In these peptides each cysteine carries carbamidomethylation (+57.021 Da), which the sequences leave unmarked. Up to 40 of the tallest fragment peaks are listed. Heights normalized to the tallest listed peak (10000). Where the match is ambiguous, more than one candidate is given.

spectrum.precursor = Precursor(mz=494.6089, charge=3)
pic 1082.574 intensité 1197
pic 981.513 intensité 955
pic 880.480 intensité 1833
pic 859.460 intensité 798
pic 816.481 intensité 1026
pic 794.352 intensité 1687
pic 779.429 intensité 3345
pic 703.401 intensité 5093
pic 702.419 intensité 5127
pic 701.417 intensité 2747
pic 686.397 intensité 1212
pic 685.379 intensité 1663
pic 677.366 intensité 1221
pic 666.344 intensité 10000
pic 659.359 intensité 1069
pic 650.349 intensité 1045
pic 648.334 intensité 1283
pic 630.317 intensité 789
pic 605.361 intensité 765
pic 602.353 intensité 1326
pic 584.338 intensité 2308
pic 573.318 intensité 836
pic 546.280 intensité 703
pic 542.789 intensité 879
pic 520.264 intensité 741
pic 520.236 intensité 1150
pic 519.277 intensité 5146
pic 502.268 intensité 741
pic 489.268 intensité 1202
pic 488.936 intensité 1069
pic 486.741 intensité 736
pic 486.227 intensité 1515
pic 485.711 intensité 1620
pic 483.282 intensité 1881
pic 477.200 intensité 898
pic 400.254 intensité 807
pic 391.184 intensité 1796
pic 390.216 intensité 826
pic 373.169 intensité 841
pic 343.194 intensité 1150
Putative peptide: KATVTTTIFKEDK
Reliability: 99%
Mods: none
Calculated monoisotopic mass: 1480.8137 Da
Mass error: -6.0 ppm
Cleavages seen: 8 of 12
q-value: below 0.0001
Residues whose order the peaks leave open: A2-V4, E11-K13
Peak labels: {"y3": 391.184, "y4": 519.277, "y5": 666.344, "y6": 779.429, "y6^2": 390.216, "y7": 880.480, "y8": 981.513, "y9": 1082.574, "y12^2": 677.366, "b4": 400.254, "b6": 602.353, "b7": 703.401, "b8": 816.481, "y3-18": 373.169, "y5-18": 648.334, "b6-18": 584.338, "b7-18": 685.379, "b7-18^2": 343.194, "b12-18^2": 659.359, "prec-17^3": 488.936, "FKED internal": 520.236, "prec-17^3 M+1": 489.268}

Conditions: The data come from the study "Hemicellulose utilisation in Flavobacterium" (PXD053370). The sample is from Flavobacterium sp. F52. Cultures harvested at mid-late growth, lysed by boiling in LDS buffer, single SDS-PAGE gel band excised, reduced/alkylated, trypsin digested; nanoLC-ESI-MS/MS on Orbitrap Fusion, 60 min gradient, 25 cm column; MaxQuant LFQ. Proteins were proteolysed with trypsin. Note that the instrument was Orbitrap Fusion.